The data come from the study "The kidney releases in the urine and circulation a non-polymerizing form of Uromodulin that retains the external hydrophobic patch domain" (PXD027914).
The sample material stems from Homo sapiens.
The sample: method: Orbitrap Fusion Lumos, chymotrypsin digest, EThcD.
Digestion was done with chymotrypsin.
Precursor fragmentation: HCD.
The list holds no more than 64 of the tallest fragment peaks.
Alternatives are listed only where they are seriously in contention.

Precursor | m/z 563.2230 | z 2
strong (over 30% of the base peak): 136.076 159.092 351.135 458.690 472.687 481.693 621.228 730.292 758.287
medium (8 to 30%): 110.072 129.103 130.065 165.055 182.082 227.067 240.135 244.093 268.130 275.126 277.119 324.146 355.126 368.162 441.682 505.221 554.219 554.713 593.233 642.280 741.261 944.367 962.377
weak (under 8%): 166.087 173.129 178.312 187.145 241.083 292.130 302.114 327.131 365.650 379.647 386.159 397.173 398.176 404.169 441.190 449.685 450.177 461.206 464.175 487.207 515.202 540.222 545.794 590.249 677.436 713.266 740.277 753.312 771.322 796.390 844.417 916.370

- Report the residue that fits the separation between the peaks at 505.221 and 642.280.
  The gap is 137.059, which matches histidine (H), residue mass 137.059.

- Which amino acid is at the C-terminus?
  Tyrosine, Y.

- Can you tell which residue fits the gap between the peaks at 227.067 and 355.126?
  The gap is 128.059, which matches glutamine (Q), residue mass 128.059.

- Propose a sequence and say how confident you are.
  1) [-17.0265]-QDQEHHWY (prob. 0.99)

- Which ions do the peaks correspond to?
  * 159.092 = immonium W
* 758.287 = b6
* 136.076 = immonium Y
* 621.228 = b5
* 730.292 = a6
* 472.687 = b7++
* 182.082 = y1
* 441.682 = y6-NH3++
* 355.126 = b3
* 368.162 = y2
* 505.221 = y3
* 593.233 = a5
* 642.280 = y4
* 275.126 = int. HH
* 554.713 = precursor-NH3++
* 110.072 = immonium H
* 554.219 = precursor-H2O++
* 244.093 = int. DQ
* 227.067 = b2
* 324.146 = int. HW
* 741.261 = b6-NH3
* 944.367 = b7
* 771.322 = y5
* 441.190 = y6-H2O++
* 404.169 = int. EHH
* 379.647 = b6++
* 740.277 = b6-H2O
* 487.207 = y3-H2O
* 302.114 = b5-H2O++
* 327.131 = a3
* 464.175 = b7-NH3++
* 386.159 = int. EHH-H2O
* 461.206 = int. HHW
* 753.312 = y5-H2O
* 590.249 = int. EHHW
* 916.370 = a7